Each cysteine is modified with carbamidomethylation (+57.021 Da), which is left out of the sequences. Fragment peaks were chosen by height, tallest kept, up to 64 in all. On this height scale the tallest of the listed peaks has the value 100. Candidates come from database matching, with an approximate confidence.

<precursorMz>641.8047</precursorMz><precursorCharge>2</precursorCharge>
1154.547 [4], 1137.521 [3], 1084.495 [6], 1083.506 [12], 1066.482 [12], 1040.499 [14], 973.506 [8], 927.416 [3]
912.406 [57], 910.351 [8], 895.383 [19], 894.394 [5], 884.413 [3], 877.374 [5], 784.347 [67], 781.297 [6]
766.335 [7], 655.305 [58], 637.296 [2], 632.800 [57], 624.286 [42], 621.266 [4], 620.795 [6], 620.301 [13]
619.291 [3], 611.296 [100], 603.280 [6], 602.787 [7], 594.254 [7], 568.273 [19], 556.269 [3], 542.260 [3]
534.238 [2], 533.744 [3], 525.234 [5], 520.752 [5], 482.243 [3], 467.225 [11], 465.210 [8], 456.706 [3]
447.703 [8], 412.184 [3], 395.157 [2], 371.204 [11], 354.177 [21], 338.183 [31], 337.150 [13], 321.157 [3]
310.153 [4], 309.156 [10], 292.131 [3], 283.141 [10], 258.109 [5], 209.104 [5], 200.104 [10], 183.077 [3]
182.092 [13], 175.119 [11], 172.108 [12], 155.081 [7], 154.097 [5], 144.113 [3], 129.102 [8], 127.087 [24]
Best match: QAK[Carbamyl]QESTEYR (0.90)
Monoisotopic mass: 1281.5949 Da | Precursor mass error: -0.1 ppm | Explained intensity: 57% | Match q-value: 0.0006 | Order not shown by the fragments: none
Peak annotations: a(2) (172.108) | y(1) (175.119) | b(2)-H2O (182.092) | b(2)-NH3 (183.077) | b(2) (200.104) | internal-QE (258.109) | y(2)-NH3 (321.157) | y(2) (338.183) | b(3)-NH3 (354.177) | b(3) (371.204) | y(7)-H2O++ (447.703) | y(7)++ (456.706) | y(3) (467.225) | y(8)-NH3++ (533.744) | y(8)++ (542.260) | y(4) (568.273) | prec-H2O++ (632.800) | y(5)-H2O (637.296) | y(5) (655.305) | y(6)-H2O (766.335) | y(6) (784.347) | y(7)-H2O (894.394) | y(7)-NH3 (895.383) | y(7) (912.406) | b(8)-H2O (927.416) | y(8)-NH3 (1066.482) | y(8) (1083.506) | y(9)-NH3 (1137.521) | y(9) (1154.547)

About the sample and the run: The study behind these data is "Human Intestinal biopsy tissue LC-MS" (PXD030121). Taxon: Homo sapiens. Recorded for this sample: material: colon biopsy tissue; clinical group: severe ulcerative colitis; treatment: none (no infliximab history). The peptides come from proteins digested with trypsin. Tandem mass spectra were obtained on Orbitrap Exploris 480 by means of HCD fragmentation.